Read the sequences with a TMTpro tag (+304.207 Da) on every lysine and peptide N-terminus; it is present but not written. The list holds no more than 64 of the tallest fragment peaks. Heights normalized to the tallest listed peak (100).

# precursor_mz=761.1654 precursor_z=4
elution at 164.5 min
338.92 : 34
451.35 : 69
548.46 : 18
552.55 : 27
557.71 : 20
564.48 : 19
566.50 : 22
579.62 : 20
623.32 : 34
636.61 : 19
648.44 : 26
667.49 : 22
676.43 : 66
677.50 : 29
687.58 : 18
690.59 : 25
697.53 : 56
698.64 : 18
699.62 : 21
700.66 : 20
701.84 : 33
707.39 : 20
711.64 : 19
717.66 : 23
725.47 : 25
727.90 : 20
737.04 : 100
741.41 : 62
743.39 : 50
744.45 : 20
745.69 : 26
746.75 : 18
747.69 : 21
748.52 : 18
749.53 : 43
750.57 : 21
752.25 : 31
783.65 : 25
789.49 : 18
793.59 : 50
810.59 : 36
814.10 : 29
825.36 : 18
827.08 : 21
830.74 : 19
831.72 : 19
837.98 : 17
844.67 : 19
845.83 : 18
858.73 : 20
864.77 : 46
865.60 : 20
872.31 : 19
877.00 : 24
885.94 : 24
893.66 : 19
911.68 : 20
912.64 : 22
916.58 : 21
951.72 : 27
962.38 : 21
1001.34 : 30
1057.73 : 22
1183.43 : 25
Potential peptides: {"EEIPVNDGIELLQM[Oxidation]VLNFDTK": 0.90}
Modified residues: oxidation on M14
Formula: C123[13C]14H223N27[15N]4O43S
Protein: Exportin-5 (XPO5, Q9HAV4)
Assigned peaks: 451.35: y1+ +K; 552.55: y2+ +T; 667.49: y3+ +D; 885.94: y12++; 676.43: b3+ +EEI; 338.92: b3++; 814.10: b12++; 951.72: b14++ +QM[Oxidation]; 1001.34: b15++ +V; 1057.73: b16++ +L; 648.44: a3+; 677.50: b3+ M+1

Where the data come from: Organism of origin: Homo sapiens. Sample conditions: strain: HEK293T; material: cultured cells; extract: AHA-labelled newly synthesized proteins, streptavidin enrichment. Peptides were produced with trypsin as the protease. MS/MS on Orbitrap Fusion Lumos, fragmentation by CID. Fragment tolerance: 0.5 m/z.